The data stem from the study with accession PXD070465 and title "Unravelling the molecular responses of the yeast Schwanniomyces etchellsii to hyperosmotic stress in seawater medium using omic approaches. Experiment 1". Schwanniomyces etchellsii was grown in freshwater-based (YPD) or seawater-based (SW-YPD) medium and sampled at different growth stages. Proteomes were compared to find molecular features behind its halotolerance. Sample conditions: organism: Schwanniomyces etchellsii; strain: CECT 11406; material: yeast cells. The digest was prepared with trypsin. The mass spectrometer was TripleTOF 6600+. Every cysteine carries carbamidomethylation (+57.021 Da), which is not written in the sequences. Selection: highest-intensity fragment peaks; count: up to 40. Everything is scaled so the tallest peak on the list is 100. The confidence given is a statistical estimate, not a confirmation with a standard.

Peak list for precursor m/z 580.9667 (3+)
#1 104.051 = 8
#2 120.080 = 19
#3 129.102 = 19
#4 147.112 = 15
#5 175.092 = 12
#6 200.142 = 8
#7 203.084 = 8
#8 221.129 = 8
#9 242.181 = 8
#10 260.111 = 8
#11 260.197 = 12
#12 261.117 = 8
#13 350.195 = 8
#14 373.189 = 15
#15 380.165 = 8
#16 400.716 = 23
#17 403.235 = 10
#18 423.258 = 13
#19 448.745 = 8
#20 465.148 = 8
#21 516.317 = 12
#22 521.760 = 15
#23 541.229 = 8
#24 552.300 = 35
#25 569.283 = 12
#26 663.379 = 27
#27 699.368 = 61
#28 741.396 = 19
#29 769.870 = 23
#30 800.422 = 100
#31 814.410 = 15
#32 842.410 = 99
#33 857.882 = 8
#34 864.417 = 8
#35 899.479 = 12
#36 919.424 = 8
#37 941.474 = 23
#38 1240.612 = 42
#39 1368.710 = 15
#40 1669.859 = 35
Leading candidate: AGMIKPDEVTFEYIK (prob. 0.99)
Elemental formula: C80H125N17O24S; Precursor mass error: -1.2 ppm; Intensity explained: 78%; Cleavages seen: 11 of 14; Observed mass: 1739.878 Da; Residues whose order the peaks leave open: G2-M3, P6-E8
Peak assignments: y1 147.112, y2 260.197, y3 423.258, y4 552.300, y5 699.368, y5 2+ 350.195, y6 800.422, y6 2+ 400.716, y7 899.479, y10 1240.612, y11 1368.710, y12 2+ 741.396, y14 1669.859, b3 260.111, b4 373.189, b8 842.410, b9 941.474, b10 2+ 521.760, y1-H2O 129.102, a8 814.410, int TFEY 541.229, Imm-M 104.051, Imm-F 120.080